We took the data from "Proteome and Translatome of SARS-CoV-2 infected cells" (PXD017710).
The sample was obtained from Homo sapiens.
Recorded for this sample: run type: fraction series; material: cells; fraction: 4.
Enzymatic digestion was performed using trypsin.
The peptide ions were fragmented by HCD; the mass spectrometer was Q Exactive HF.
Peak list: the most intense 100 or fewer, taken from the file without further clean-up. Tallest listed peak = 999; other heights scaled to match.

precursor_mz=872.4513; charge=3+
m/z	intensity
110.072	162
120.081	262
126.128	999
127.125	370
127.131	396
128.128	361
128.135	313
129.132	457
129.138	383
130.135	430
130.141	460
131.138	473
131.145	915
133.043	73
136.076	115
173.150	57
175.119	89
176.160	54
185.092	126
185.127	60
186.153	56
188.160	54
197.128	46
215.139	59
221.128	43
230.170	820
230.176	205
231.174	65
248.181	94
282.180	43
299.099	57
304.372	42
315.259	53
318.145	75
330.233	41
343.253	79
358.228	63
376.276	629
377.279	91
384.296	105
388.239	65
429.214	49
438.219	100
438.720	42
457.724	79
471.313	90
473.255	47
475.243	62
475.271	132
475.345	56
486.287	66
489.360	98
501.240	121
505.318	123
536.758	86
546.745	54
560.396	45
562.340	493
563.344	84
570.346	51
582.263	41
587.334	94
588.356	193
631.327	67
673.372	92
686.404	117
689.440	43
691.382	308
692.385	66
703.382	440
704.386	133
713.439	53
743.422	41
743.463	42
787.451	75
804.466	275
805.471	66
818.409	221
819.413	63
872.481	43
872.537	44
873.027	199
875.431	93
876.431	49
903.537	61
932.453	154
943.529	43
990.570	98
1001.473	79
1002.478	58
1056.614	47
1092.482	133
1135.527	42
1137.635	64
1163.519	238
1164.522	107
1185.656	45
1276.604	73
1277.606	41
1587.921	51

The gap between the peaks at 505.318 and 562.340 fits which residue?
Gap 57.022: glycine (G), residue mass 57.021.

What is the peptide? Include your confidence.
[TMT6plex]-SASLDN[Deamidated]GGC[Carbamidomethyl]ALTTFSVLEGEK[TMT6plex] (firm)

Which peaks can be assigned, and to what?
immonium F 120.081, tag reporter 126.128, tag reporter 127.125, tag reporter 127.131, tag reporter 128.128, tag reporter 128.135, tag reporter 129.132, tag reporter 129.138, tag reporter 130.135, tag reporter 130.141, tag reporter 131.138, tag reporter 131.145, immonium C(cam) 133.043, AL internal 185.127, LT-18 internal 197.128, LT internal 215.139, intact tag 230.170, intact tag iso1 231.174, y1 376.276, y1 iso1 377.279, b2 388.239, b3 475.271, y2 505.318, y3 562.340, y3 iso1 563.344, b4-18 570.346, b4 588.356, y4-18 673.372, y4 691.382, y4 iso1 692.385, b5 703.382, b5 iso1 704.386, y5 804.466, y5 iso1 805.471, b6 818.409, b6 iso1 819.413, b7 875.431, b7 iso1 876.431, y6 903.537, b8 932.453, y7 990.570, b9 1092.482, a10 1135.527, y8 1137.635, b10 1163.519, b10 iso1 1164.522, b11 1276.604, b11 iso1 1277.606

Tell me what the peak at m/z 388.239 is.
The peak at m/z 388.239 is b2: the first 2 residues (SA), charge 1+.